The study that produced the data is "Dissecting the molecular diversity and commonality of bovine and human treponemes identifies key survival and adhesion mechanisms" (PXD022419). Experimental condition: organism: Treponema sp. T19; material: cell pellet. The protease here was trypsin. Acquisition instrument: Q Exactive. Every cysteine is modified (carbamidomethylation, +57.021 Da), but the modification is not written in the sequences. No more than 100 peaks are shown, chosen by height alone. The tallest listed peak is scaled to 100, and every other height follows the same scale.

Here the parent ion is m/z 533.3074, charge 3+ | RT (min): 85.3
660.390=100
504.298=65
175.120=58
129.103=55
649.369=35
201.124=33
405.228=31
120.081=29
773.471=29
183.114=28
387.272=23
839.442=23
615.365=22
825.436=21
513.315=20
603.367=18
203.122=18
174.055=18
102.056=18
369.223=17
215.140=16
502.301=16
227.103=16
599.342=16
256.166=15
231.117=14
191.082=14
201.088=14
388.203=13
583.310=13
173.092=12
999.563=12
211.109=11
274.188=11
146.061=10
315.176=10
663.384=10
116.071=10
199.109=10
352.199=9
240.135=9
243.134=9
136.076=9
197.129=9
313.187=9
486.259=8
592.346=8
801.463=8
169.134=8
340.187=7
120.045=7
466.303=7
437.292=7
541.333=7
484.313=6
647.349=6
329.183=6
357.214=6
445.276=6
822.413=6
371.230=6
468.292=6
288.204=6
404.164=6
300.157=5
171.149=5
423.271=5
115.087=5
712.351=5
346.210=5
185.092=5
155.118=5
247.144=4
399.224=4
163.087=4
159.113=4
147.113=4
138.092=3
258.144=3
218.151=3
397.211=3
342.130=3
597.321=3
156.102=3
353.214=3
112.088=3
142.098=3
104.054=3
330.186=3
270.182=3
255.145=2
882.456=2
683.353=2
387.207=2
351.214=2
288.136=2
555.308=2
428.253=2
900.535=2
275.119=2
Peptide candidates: {"IEKIDPELGVVMVR": "99%"}
Share of listed intensity explained: 42%
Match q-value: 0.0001
From protein: Large ribosomal subunit protein uL3 (rplC, A0AA87NT12)
Residues: 174-187
Precursor neutral mass: 1596.900 Da
Residues whose order the peaks leave open: I1-E2, P6-E7
Assignments: y6 660.390; y4 504.298; y1 175.120; y3 405.228; y7 773.471; b7 825.436; y5 603.367; Imm-E 102.056; a2 215.140; b5 599.342; GVV internal 256.166; y3-NH3 388.203; y9 999.563; y2 274.188; b2 243.134; EKID internal 486.259; b6-NH3^2 340.187; b4-H2O 466.303; b4 484.313; KID internal 357.214; b3 371.230; ELG internal 300.157; ELGV internal 399.224; PELG internal 397.211; DPE internal 342.130; Imm-R-NH3 112.088; Imm-M 104.054; VVM internal 330.186; LGV internal 270.182; GVVM internal 387.207